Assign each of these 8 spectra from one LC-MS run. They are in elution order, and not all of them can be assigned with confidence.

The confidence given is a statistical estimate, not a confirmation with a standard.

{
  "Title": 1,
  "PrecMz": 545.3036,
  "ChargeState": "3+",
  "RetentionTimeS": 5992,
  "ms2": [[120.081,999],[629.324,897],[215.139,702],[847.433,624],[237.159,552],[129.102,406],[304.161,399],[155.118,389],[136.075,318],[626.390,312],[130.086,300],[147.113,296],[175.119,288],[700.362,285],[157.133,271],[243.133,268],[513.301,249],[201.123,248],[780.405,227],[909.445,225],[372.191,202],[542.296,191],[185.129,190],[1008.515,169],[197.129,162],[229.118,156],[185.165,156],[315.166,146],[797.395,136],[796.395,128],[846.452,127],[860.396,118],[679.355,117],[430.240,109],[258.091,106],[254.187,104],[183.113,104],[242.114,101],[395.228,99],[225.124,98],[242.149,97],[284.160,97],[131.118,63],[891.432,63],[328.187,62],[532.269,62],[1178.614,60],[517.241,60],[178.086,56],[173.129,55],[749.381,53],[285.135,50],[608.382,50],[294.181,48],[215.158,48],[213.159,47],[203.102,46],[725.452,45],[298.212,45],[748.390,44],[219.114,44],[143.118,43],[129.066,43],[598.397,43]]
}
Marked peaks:
147.113 → y1+ +K
294.181 → y2+ +F
395.228 → y3+ +T
542.296 → y4+ +F
679.355 → y5+ +H
780.405 → y6+ +T
909.445 → y7+ +E
1008.515 → y8+ +V
1178.614 → y10+ +GI
254.187 → b2+ +(+26)-VK
513.301 → b5+ +TTG
626.390 → b6+ +I
725.452 → b7+ +V
129.102 → y1-H2O+
130.086 → y1-NH3+
891.432 → y7-H2O+
237.159 → b2-NH3+
608.382 → b6-H2O+
120.081 → imm(F)
Match: (+26)-VKTTGIVETHFTFK - probable
Order not fixed by the main ion series: V1-K2

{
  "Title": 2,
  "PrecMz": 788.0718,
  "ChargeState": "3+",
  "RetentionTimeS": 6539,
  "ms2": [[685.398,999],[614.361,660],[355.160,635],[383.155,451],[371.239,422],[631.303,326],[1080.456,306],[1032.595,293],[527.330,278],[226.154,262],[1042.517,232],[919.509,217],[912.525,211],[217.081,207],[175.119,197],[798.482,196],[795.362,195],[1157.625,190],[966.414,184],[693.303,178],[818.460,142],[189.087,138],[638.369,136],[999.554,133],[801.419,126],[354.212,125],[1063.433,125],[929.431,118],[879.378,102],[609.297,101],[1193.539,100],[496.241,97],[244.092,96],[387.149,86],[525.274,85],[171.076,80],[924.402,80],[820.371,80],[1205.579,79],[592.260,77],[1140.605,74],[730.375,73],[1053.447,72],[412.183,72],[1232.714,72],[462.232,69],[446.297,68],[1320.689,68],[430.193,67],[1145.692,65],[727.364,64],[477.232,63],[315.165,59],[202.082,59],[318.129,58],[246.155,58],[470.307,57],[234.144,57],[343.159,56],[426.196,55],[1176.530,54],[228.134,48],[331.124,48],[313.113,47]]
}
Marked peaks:
175.119 → y1+ +R
371.239 → y3+ +PV
470.307 → y4+ +V
527.330 → y5+ +G
614.361 → y6+ +S
685.398 → y7+ +A
798.482 → y8+ +L
912.525 → y9+ +N
999.554 → y10+ +S
1157.625 → y12+ +GT
1320.689 → y13+ +Y
217.081 → b2+ +SE
318.129 → b3+ +T
727.364 → b7+
929.431 → b8+ +W(ox)
1042.517 → b9+ +I
1205.579 → b10+ +Y
354.212 → y3-NH3+
1140.605 → y12-NH3+
387.149 → b4-H2O+
189.087 → a2+
202.082 → internal SN
226.154 → internal PK
228.134 → internal NL
315.165 → internal SNL
638.369 → internal PKPW(ox)I
Match: SETSPKPW(ox)IYGTSNLASGVPVR - favoured

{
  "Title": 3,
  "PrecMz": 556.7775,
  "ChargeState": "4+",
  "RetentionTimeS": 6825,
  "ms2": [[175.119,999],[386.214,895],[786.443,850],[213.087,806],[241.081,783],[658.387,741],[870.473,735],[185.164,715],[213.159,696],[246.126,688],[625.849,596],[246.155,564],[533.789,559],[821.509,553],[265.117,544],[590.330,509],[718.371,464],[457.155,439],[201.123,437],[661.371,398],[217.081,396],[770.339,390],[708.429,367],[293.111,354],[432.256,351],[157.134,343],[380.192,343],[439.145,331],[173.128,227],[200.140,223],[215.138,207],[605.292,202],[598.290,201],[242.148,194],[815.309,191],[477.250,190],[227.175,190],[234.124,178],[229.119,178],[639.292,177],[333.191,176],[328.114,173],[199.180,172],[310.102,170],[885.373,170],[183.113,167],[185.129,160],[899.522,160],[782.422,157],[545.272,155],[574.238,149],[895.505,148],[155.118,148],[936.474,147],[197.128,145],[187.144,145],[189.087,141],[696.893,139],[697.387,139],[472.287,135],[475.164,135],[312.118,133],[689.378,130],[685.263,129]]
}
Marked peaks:
175.119 → y1+ +R
386.214 → y3+ +NP
598.290 → y5+ +PD
477.250 → y8++ +AQR
533.789 → y9++ +I
590.330 → y10++ +I
625.849 → y11++ +A
661.371 → y12++ +A
696.893 → y13++ +A
475.164 → b4+
574.238 → b5+ +V
936.474 → y8-NH3+
241.081 → b2-H2O+
328.114 → b3-H2O+
457.155 → b4-H2O+
685.263 → b6-H2O+
Match: (ac)-SESEVEEAAAIIAQRPDNPR - favoured

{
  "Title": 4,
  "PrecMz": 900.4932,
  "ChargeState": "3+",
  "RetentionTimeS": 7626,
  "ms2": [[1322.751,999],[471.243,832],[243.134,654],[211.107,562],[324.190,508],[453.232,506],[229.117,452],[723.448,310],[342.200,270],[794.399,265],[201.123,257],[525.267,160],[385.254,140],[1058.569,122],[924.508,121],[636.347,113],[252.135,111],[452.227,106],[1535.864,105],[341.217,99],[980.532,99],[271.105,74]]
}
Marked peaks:
385.254 → y3+ +PIR
723.448 → y6+ +PQI
1058.569 → y20++
229.117 → b2+ +(ac)-SV
342.200 → b3+ +I
471.243 → b4+ +E
211.107 → b2-H2O+
324.190 → b3-H2O+
453.232 → b4-H2O+
201.123 → a2+
243.134 → internal IE
525.267 → internal PVDNV
Match: (ac)-SVIEIPTAPVDNVPSAESKPQIPIR - uncertain

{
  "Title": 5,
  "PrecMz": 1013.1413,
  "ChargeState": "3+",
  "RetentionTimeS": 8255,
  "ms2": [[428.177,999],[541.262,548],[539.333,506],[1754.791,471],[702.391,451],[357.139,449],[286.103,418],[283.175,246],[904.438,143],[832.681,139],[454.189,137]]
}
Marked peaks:
539.333 → y5+
702.391 → y6+ +Y
1754.791 → y15+
286.103 → b3+ +(+26)-SGD
357.139 → b4+ +A
428.177 → b5+ +A
541.262 → b6+ +I
283.175 → internal GKP
Match: (+26)-SGDAAIVDMVP(ox)GKPMC(cam)VESFSDYPPLGR - outside chance / (+26)-SGDAAIVDM(ox)VPGKPMC(cam)VESFSDYPPLGR - outside chance
The doubt is over which residue is modified.

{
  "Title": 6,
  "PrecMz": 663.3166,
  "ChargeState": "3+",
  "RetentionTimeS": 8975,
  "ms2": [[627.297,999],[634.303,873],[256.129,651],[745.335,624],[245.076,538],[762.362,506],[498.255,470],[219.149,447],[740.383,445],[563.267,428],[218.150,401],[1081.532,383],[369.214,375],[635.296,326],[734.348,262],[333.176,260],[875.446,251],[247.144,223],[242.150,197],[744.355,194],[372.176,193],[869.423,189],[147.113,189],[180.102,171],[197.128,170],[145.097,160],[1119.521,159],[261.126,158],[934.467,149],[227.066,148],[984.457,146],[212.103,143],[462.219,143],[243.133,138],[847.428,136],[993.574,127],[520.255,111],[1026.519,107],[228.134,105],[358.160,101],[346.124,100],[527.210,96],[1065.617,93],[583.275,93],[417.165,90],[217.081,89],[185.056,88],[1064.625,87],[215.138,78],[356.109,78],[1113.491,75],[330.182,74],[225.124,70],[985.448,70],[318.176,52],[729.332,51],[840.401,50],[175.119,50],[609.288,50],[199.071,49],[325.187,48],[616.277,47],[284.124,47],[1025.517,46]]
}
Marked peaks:
147.113 → y1+ +K
218.150 → y2+ +A
333.176 → y3+ +D
462.219 → y4+ +E
563.267 → y5+ +T
634.303 → y6+ +A
762.362 → y7+ +Q
875.446 → y8+ +L
1119.521 → y10+ +DE
256.129 → b2+ +(+26)-TQ
369.214 → b3+ +L
498.255 → b4+ +E
627.297 → b5+ +E
740.383 → b6+ +L
869.423 → b7+ +E
984.457 → b8+ +D
1113.491 → b9+ +E
744.355 → y7-H2O+
745.335 → y7-NH3+
609.288 → b5-H2O+
228.134 → a2+
215.138 → internal LE-CO
217.081 → internal ED-CO
225.124 → internal LE-H2O
227.066 → internal ED-H2O
242.150 → internal QL
243.133 → internal LE
245.076 → internal ED
346.124 → internal TED
358.160 → internal LED
372.176 → internal LEE
Match: (+26)-TQLEELEDELQATEDAK - probable
Order not fixed by the main ion series: T1-Q2

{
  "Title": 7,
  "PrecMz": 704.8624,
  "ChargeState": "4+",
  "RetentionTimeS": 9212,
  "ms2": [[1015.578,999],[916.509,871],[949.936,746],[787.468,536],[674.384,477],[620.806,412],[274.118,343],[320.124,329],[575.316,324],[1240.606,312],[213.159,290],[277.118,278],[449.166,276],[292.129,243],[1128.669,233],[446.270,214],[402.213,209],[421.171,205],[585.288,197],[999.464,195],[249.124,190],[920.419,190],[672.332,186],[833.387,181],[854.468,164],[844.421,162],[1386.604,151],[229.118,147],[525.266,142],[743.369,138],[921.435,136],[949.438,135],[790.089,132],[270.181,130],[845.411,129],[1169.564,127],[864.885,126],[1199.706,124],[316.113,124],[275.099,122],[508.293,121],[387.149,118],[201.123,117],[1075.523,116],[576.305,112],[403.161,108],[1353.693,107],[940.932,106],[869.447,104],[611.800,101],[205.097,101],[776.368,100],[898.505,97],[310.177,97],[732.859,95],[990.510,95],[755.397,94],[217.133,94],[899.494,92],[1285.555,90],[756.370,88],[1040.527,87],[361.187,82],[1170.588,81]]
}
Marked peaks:
446.270 → y4+
575.316 → y5+ +E
674.384 → y6+ +V
787.468 → y7+ +L
916.509 → y8+ +E
1015.578 → y9+ +V
508.293 → y9++
1128.669 → y10+ +I
1199.706 → y11+ +A
790.089 → y22+++
320.124 → b3+ +N(deam)GF
449.166 → b4+ +E
898.505 → y8-H2O+
292.129 → a3+
421.171 → a4+
316.113 → internal GEE
387.149 → internal GEEA
Match: N(deam)GFEPASLKEEVGEEAIVELVENGKK - probable
Formula: C123H198N30O45
Taxon: Mus musculus
Order not fixed by the main ion series: N1-F3, P5-E15, N23-K26

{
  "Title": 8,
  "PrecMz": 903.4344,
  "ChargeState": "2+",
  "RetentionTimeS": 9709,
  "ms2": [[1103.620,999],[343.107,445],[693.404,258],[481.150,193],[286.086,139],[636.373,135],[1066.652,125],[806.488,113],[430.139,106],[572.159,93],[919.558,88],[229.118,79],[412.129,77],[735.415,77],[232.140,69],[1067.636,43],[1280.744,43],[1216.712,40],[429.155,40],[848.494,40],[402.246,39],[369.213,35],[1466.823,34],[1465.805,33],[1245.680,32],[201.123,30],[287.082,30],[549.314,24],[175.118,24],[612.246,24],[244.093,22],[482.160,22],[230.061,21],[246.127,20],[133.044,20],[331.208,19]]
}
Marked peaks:
175.118 → y1+ +R
232.140 → y2+ +G
331.208 → y3+ +V
402.246 → y4+ +A
549.314 → y5+ +F
735.415 → y7+ +VS
848.494 → y8+ +I
1103.620 → y11+ +PSA
1216.712 → y12+ +I
286.086 → b3+ +C(pyrocam)AA
343.107 → b4+ +G
430.139 → b5+ +S
412.129 → b5-H2O+
572.159 → b6-H2O+
369.213 → internal IPSA
133.044 → imm(C(cam))
Match: C(pyrocam)AAGSC(cam)IPSAIVSFAVGR - favoured

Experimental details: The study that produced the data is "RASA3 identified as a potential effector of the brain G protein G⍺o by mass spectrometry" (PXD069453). Taxon: Mus musculus. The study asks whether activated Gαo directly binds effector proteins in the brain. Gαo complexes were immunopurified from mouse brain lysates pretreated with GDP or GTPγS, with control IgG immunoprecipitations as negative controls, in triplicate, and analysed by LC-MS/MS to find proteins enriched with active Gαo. The sample: material: whole brain lysate immunoprecipitate; treatment: anti-Gαo IP, GTPγS; dose: 100 µM nucleotide; extract: gel plug in-gel tryptic digest. Digestion enzyme: trypsin. The experiment used Q Exactive Plus as its mass spectrometer.